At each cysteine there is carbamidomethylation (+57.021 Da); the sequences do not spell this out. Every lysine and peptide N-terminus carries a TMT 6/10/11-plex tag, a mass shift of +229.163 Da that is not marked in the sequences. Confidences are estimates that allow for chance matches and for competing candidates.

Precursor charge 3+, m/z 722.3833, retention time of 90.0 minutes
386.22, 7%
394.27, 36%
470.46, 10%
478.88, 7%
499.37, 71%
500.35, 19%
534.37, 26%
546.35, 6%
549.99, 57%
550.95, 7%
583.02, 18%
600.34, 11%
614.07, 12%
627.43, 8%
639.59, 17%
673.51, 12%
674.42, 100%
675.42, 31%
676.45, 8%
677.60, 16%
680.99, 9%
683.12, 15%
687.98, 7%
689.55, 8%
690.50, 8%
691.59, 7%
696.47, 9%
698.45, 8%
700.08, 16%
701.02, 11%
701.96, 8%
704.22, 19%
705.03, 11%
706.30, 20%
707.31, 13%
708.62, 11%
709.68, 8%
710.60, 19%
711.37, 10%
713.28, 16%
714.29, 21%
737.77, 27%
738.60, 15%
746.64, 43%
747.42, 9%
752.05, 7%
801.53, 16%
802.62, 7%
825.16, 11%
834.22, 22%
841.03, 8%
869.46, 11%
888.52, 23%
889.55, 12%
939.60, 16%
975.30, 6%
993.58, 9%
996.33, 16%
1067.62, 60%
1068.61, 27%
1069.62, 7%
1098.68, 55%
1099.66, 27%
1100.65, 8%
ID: GMQQPPAQPLSSSQPNLR, probability 99%
Formula: C89[13C]4H154N27[15N]O29S
Intensity explained: 59%
Bond coverage: 10 of 17
From protein: Trinucleotide repeat-containing gene 6A protein (TNRC6A, Q8NDV7)
Residues: 1346-1363
Species: Homo sapiens
Order not fixed by the main ion series: G1-Q3, P5-A7, P15-L17
Marked peaks: 499.37 y4 | 627.43 y5 | 801.53 y7 | 888.52 y8 | 1098.68 y10 | 549.99 y10 2+ | 614.07 y11 2+ | 746.64 y14 2+ | 546.35 b3 | 674.42 b4 | 1067.62 b8 | 583.02 b9 2+ | 639.59 b10 2+ | 683.12 b11 2+ | 834.22 b14 2+ | 996.33 b17 2+ | 696.47 y6-H2O | 825.16 b14-H2O 2+ | 939.60 b7 or b16 2+ | 500.35 y4 isotope | 675.42 b4 isotope | 802.62 y7 isotope | 889.55 y8 isotope | 1068.61 b8 isotope | 1099.66 y10 isotope

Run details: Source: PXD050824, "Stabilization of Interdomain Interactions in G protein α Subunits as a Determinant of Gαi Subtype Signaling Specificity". The sample analysed here came from Homo sapiens. The enzyme used for digestion was trypsin. Instrument and fragmentation method: Orbitrap Fusion, CID. Fragment m/z values are accurate only to about 0.5.